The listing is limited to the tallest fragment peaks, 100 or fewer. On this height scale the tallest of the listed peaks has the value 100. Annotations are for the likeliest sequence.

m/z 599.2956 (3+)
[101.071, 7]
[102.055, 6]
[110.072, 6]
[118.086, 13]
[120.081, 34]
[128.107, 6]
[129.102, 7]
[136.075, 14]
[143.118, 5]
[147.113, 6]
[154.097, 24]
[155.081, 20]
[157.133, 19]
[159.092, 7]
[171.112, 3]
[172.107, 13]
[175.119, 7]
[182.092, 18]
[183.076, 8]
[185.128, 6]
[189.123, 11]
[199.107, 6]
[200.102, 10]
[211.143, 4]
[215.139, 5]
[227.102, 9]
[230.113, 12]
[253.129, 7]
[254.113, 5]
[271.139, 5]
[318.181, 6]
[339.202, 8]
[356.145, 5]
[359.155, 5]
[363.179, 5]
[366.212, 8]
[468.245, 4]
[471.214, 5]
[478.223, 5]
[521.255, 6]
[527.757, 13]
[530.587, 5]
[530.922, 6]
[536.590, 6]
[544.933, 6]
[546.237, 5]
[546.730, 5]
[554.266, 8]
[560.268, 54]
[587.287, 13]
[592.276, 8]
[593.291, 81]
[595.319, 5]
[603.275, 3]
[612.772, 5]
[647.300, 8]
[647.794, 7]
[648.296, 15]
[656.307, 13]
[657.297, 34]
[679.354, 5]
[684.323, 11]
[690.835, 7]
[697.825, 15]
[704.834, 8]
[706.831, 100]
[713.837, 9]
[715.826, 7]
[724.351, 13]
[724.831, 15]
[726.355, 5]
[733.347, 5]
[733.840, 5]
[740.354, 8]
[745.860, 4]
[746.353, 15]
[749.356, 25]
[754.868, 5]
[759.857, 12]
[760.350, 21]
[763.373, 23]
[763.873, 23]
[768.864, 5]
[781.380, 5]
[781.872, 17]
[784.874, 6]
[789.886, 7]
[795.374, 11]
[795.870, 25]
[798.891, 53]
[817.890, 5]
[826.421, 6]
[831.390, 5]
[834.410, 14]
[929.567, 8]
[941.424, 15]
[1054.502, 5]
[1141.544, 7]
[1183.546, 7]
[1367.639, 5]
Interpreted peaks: 118.086 -> y1+; 189.123 -> y2+; 941.424 -> y10+; 1054.502 -> y11+; 1183.546 -> y12+; 200.102 -> b2+; 271.139 -> b3+; 171.112 -> y2-H2O+; 182.092 -> b2-H2O+; 183.076 -> b2-NH3+; 253.129 -> b3-H2O+; 254.113 -> b3-NH3+; 366.212 -> b4-H2O+; 468.245 -> b5-NH3+; 595.319 -> b6-H2O+; 101.071 -> a1+; 172.107 -> a2+; 593.291 -> parent-H2O+++; 102.055 -> immonium E
Best hit: QAAITQEISEIVSGAAAV with a calcium ion in place of two protons (+37.947 Da); the site is not settled 0.40 or anything else 0.60
Observed mass: 1794.865 Da

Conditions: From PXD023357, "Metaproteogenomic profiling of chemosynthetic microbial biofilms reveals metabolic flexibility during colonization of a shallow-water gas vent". Proteins extracted in Laemmli buffer with DTT, sonication, 95 °C, then urea; SDS-PAGE in-gel tryptic digest; label-free nanoLC-MS/MS on C18 with Q Exactive HF, data-dependent top-20 HCD; X!Tandem search against metagenomes. Sample conditions: organism: microbial mat metagenome (Epsilon- and Gammaproteobacteria); material: filamentous microbial biofilm; setting: shallow-water marine gas vent, about 3 m depth; extract: total protein, Laemmli buffer and urea, in-gel trypsin digest; method: label-free nanoLC-MS/MS, C18, Q Exactive HF, data-dependent acquisition. The proteins were cleaved with trypsin.